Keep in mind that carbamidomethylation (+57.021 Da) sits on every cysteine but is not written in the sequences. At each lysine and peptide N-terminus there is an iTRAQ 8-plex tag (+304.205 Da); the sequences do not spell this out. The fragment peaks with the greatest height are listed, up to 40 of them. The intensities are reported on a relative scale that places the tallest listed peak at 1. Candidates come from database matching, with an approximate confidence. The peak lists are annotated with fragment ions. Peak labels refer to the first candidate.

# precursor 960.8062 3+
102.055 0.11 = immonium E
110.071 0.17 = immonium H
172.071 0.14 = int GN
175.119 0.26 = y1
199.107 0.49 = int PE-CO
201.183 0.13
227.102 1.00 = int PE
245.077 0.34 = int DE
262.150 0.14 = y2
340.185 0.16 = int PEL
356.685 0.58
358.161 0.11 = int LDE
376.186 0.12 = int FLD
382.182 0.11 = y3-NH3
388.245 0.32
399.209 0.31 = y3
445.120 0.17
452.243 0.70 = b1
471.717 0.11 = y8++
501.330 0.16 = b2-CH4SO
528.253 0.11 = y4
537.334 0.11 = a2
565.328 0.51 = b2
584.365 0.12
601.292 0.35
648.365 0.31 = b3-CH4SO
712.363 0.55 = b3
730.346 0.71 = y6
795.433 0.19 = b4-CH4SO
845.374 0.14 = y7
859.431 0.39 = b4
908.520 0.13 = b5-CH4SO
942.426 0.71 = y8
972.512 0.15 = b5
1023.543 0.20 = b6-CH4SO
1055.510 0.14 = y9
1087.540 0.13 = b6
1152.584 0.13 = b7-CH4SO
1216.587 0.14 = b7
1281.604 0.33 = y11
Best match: M(+15.99)IM(+15.99)FLDELGNVPELPDTTEHSR
How sure: very strong
PTMs: oxidation on M1 and oxidation on M3
Monoisotopic mass: 2879.3988 Da
Share of listed intensity explained: 85%
Bonds covered: 16 of 21
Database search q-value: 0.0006
From protein: Ras GTPase-activating protein 1 (Rasa1, P50904)
Observed mass: 2879.397 Da
Order not shown by the fragments: L8-V11, P12-E13

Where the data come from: The sample was obtained from Rattus rattus. Experimental condition: material: INS-1E insulinoma cells; strain: INS-1E. The protein sample was treated with trypsin for digestion. Data were collected with HCD fragmentation on LTQ Orbitrap Velos.